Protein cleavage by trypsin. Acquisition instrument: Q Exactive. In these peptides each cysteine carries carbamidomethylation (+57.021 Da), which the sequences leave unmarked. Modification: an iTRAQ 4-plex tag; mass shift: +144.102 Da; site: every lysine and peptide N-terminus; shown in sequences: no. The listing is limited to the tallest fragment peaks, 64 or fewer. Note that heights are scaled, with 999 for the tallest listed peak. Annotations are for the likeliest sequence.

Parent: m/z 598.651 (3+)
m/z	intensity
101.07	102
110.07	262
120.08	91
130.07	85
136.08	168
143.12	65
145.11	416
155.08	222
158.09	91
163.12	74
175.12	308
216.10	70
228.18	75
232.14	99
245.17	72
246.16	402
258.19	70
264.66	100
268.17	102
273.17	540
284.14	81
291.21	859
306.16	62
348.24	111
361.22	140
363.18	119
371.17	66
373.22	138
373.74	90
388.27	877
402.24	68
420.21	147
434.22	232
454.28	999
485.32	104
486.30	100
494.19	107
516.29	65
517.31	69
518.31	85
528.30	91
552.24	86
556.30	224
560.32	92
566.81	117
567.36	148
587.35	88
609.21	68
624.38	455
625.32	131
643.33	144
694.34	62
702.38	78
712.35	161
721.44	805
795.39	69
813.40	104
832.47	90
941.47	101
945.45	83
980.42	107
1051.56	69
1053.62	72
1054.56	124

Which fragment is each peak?
ion	m/z
y1	291.21
y2	454.28
y3	567.36
y4	624.38
y5	721.44
y5++	361.22
b1	273.17
b3	556.30
b4	643.33
b7	945.45
y6-NH3	832.47
b4-H2O	625.32
b5-H2O	712.35
b6-H2O	813.40
a1	245.17
a3	528.30
internal PG	155.08
internal TN	216.10
internal PGI	268.17
internal PW	284.14
internal PWS	371.17
imm Q	101.07
imm Y	136.08
cleaved tag	145.11

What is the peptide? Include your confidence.
  QPWSSTNQPGIYK (0.99)

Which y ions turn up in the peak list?
y1, y2, y3, y4 and y5.

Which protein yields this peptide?
Spermidine/spermine N(1)-acetyltransferase-like protein 1 (Satl1, Q9D5N8), residues 78 to 90.

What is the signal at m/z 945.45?
The identity of the m/z 945.45 peak is b7: the first 7 residues (QPWSSTN), charge 1+.

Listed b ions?
b1, b3, b4 and b7.